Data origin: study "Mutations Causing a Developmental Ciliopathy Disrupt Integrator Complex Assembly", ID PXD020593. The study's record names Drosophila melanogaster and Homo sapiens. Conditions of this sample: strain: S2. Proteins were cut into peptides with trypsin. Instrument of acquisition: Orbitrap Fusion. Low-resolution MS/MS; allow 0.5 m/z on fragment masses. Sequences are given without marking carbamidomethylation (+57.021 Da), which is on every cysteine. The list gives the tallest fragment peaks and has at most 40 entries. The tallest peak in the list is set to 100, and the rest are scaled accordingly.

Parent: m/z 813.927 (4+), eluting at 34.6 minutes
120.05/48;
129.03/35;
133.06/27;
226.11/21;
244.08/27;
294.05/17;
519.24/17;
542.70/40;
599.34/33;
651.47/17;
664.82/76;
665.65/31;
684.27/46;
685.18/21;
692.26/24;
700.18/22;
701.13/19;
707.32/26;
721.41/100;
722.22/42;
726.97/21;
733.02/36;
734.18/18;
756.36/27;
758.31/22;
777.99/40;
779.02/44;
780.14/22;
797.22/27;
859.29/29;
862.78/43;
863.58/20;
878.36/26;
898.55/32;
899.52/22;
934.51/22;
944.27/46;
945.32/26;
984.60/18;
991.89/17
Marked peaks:
294.05 → y2 +KF
684.27 → y5 +FQD
797.22 → y6 +I
944.27 → y7 +F
859.29 → b7
664.82 → b11 2+
721.41 → b12 2+ +I
777.99 → b13 2+ +I
542.70 → b14 3+ +A
862.78 → b15 2+ +V
898.55 → b16 2+ +A
599.34 → b16 3+
984.60 → b18 2+ +AT
120.05 → F immonium
685.18 → y5 iso1
945.32 → y7 iso1
Best hit: ILHTAWHPEENIIAVAATNNLFIFQDKF
Estimated confidence: near certain
Monoisotopic mass: 3251.6768 Da
Share of listed intensity explained: 51%
Cleavages seen: 12 of 27
Measured neutral mass: 3251.679 Da
Residues the ladder does not order: I1-H7, P8-N11, A17-T18, N19-L21, F24-D26, K27-F28